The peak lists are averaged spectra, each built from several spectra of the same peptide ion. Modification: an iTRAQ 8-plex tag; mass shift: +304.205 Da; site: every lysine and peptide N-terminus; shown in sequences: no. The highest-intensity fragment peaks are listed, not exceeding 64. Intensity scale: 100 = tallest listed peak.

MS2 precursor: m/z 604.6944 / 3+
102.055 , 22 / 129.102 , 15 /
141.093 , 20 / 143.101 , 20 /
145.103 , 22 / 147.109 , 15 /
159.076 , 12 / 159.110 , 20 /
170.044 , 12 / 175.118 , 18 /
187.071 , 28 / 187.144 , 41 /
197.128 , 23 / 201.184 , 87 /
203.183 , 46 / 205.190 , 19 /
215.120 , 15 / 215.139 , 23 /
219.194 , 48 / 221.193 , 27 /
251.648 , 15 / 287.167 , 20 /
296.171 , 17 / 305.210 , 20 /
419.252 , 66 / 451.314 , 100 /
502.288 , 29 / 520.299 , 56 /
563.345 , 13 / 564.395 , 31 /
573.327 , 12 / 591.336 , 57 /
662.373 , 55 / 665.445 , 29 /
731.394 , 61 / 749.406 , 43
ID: NTAASVGEITLK
Probability correct: 99%
PTMs: only the fixed ones
Intensity explained: 62%
Bond coverage: 8 of 11
Fragment assignments:
102.055  immonium E
159.076  internal AS
187.071  internal GE
187.144  internal IT-28
197.128  internal IT-18
215.139  internal IT
305.210  intact tag
419.252  b1
451.314  y1
502.288  b2-18
520.299  b2
563.345  a3
564.395  y2
573.327  b3-18
591.336  b3
662.373  b4
665.445  y3
731.394  b5-18
749.406  b5

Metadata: The sample was obtained from Arabidopsis thaliana. Fragmentation was done with HCD.